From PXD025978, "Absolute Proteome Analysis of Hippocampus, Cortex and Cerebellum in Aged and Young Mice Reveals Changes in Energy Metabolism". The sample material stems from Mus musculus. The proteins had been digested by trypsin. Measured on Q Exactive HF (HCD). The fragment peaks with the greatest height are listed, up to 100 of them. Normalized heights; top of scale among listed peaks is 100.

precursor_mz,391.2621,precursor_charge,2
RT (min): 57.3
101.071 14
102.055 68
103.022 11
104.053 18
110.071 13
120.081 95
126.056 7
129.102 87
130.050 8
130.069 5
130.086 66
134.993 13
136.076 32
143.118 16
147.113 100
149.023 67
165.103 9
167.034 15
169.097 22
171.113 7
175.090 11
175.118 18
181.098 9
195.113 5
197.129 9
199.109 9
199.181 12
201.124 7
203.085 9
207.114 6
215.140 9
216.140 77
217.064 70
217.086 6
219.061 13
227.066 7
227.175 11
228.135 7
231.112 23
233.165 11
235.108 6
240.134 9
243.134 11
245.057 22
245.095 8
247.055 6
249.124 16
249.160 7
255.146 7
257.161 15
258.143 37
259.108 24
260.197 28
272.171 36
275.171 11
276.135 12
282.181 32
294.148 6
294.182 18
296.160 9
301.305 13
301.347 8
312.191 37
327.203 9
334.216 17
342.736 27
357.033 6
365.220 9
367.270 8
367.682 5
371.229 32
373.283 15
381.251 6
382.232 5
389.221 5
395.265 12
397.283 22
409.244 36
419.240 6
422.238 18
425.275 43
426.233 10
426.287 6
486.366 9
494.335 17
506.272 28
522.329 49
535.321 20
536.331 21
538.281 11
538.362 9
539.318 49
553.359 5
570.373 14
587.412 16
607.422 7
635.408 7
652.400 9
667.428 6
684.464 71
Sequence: PPTLIIK - 99%
Calculated monoisotopic mass: 780.5109 Da
Mass error: -1.6 ppm
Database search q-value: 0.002
From protein: Disks large-associated protein 3 (Dlgap3, Q6PFD5)
Residues: 606-612
Precursor neutral mass: 780.510 Da
Peak identities: y1-H2O at 129.102, y1-NH3 at 130.086, y1 at 147.113, b2 at 195.113, y2 at 260.197, PTL-H2O internal at 294.182, b3 at 296.160, PTL internal at 312.191, y6++ at 342.736, y3 at 373.283, a4 at 381.251, b4 at 409.244, PTLI internal at 425.275, y4 at 486.366, a5 at 494.335, b5 at 522.329, PTLII internal at 538.362, y5 at 587.412, a6 at 607.422, b6 at 635.408, y6 at 684.464